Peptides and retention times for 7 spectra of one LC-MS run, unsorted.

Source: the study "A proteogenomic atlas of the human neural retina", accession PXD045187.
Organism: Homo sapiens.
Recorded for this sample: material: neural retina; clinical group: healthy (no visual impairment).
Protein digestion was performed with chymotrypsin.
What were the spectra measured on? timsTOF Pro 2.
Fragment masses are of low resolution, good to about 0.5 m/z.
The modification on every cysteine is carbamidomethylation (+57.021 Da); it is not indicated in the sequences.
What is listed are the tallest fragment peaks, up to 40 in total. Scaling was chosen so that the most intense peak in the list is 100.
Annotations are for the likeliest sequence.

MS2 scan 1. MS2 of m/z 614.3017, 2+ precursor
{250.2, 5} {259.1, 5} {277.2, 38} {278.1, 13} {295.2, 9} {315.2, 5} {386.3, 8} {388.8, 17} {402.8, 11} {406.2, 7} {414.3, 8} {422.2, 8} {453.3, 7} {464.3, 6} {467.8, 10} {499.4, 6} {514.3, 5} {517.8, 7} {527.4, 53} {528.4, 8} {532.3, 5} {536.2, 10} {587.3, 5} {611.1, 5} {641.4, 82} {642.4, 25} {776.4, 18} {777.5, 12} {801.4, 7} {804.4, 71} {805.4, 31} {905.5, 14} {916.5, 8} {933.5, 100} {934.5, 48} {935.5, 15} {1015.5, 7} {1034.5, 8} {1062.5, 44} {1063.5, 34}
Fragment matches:
m/z 295.2: y2
m/z 587.3: y4
m/z 315.2: b3
m/z 414.3: b4
m/z 527.4: b5
m/z 641.4: b6
m/z 804.4: b7
m/z 402.8: b7^2
m/z 933.5: b8
m/z 1062.5: b9
m/z 277.2: y2-18
m/z 406.2: y3-18
m/z 916.5: b8-17
m/z 386.3: a4
m/z 499.4: a5
m/z 776.4: a7
m/z 905.5: a8
m/z 1034.5: a9
m/z 528.4: b5 13C
m/z 642.4: b6 13C
m/z 805.4: b7 13C
m/z 934.5: b8 13C
m/z 1063.5: b9 13C
What it could be:
  SARVINYEEF 0.99
Recorded at 25.2 min

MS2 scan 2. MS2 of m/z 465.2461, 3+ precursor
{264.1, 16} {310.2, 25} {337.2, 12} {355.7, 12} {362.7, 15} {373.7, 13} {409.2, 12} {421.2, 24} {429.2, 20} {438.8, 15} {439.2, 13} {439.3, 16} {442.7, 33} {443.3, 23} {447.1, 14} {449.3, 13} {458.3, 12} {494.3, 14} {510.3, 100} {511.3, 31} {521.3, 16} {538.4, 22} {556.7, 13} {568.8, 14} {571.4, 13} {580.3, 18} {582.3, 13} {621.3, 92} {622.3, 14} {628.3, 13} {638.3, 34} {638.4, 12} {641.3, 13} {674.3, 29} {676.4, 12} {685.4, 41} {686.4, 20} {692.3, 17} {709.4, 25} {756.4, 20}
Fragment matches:
m/z 310.2: y2
m/z 439.3: y3
m/z 510.3: y4
m/z 638.3: y5
m/z 709.4: y6
m/z 443.3: b4
m/z 685.4: b6
m/z 756.4: b7
m/z 442.7: b8^2
m/z 421.2: y3-18
m/z 621.3: y5-17
m/z 538.4: b5-18
m/z 511.3: y4 13C
m/z 622.3: y5-17 13C
m/z 686.4: b6 13C
What it could be:
  NLKSLEAQAEKY 0.99
Recorded at 21.1 min

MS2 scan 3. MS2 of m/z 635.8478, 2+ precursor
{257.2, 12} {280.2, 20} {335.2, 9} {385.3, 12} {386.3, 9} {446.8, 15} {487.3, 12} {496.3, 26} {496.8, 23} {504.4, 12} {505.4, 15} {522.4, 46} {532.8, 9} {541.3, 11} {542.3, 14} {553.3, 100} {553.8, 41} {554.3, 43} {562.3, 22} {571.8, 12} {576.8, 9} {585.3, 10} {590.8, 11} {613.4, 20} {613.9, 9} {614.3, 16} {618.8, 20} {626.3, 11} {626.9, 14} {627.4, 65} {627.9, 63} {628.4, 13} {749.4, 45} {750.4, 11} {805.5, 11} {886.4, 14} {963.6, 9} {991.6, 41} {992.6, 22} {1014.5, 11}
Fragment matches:
m/z 280.2: y2
m/z 749.4: y7
m/z 886.4: y8
m/z 1014.5: y9
m/z 571.8: y10^2
m/z 257.2: b2
m/z 385.3: b3
m/z 522.4: b4
m/z 805.5: b7
m/z 446.8: b8^2
m/z 991.6: b9
m/z 496.3: b9^2
m/z 553.3: b10^2
m/z 504.4: b4-18
m/z 505.4: b4-17
m/z 963.6: a9
m/z 626.9: prec-18^2
m/z 750.4: y7 13C
m/z 992.6: b9 13C
What it could be:
  KKKHPDASVNF 0.99
Recorded at 9.7 min

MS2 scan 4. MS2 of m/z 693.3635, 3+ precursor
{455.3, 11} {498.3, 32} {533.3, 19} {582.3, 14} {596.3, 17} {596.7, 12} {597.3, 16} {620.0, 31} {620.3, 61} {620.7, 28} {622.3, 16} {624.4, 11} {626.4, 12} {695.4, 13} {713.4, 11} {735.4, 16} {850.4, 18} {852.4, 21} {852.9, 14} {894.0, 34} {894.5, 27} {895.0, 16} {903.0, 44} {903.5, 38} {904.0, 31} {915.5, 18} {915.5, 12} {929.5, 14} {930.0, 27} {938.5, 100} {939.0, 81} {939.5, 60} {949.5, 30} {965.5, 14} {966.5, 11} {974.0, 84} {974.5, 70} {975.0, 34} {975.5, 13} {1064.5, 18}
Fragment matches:
m/z 915.5: y9
m/z 622.3: b5
m/z 735.4: b6
m/z 850.4: b7
m/z 949.5: b8
m/z 1064.5: b9
m/z 582.3: b10^2
m/z 852.4: b15^2
m/z 903.0: b16^2
m/z 938.5: b17^2
m/z 974.0: b18^2
m/z 894.0: b16-18^2
m/z 929.5: b17-18^2
What it could be:
  EQHVQIDVDVSKPDLTAAL 0.99
Recorded at 31.1 min

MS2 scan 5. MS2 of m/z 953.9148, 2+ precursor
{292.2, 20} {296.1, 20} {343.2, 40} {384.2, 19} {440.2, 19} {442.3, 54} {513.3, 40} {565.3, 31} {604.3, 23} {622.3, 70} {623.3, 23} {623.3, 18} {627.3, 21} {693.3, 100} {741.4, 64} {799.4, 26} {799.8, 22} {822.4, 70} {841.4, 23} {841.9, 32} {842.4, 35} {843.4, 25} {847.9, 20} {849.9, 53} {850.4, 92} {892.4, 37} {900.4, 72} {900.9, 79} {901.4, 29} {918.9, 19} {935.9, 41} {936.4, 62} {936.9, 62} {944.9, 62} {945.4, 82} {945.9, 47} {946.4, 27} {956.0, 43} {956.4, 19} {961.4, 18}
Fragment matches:
m/z 292.2: y3
m/z 565.3: y6
m/z 622.3: y7
m/z 693.3: y8
m/z 822.4: y9
m/z 343.2: b3
m/z 442.3: b4
m/z 513.3: b5
m/z 627.3: b6
m/z 741.4: b7
m/z 842.4: b8
m/z 956.4: b9
m/z 604.3: y7-18
m/z 944.9: prec-18^2
m/z 623.3: y7 13C
What it could be:
  VQDVANNTNEEAGDGTTTA 0.99
Recorded at 13.4 min

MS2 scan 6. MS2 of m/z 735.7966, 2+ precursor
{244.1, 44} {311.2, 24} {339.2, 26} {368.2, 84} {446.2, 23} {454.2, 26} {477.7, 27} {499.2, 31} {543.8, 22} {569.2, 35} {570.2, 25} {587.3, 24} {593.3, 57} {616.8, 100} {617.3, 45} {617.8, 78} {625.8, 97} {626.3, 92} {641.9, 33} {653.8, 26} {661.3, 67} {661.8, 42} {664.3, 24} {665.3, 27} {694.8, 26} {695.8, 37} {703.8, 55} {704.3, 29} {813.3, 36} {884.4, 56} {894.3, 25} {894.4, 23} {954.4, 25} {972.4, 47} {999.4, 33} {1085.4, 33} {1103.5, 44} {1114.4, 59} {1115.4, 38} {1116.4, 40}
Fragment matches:
m/z 368.2: y3
m/z 499.2: y4
m/z 813.3: y7
m/z 884.4: y8
m/z 999.4: y9
m/z 1114.4: y10
m/z 244.1: b2
m/z 587.3: b5
m/z 972.4: b9
m/z 1103.5: b10
m/z 625.8: b11^2
m/z 661.3: b12^2
m/z 339.2: b3-18
m/z 454.2: b4-18
m/z 569.2: b5-18
m/z 954.4: b9-18
m/z 1085.4: b10-18
m/z 570.2: y5 or b5-17
m/z 1115.4: y10 13C
What it could be:
  ENIDDAKDAMM(ox)AM 0.98
Recorded at 24.0 min

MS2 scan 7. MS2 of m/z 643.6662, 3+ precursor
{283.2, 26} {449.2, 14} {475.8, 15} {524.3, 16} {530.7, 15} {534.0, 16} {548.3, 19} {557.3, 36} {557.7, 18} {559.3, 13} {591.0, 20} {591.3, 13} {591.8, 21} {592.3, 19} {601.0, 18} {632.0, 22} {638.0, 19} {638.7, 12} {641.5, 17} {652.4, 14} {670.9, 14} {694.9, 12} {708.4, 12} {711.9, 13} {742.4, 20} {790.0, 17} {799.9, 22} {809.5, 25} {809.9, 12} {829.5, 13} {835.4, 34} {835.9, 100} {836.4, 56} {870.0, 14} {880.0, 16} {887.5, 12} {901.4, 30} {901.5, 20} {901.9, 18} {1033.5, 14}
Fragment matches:
m/z 742.4: y7
m/z 548.3: y11^2
m/z 591.8: y12^2
m/z 641.5: y13^2
m/z 835.4: y17^2
m/z 557.3: y17^3
m/z 901.4: y18^2
m/z 591.3: b5
m/z 530.7: b11^2
m/z 559.3: b17^3
m/z 887.5: b18^2 or b9-18
What it could be:
  KMPSFGVSAPGKSIEASVH 0.99
Recorded at 22.6 min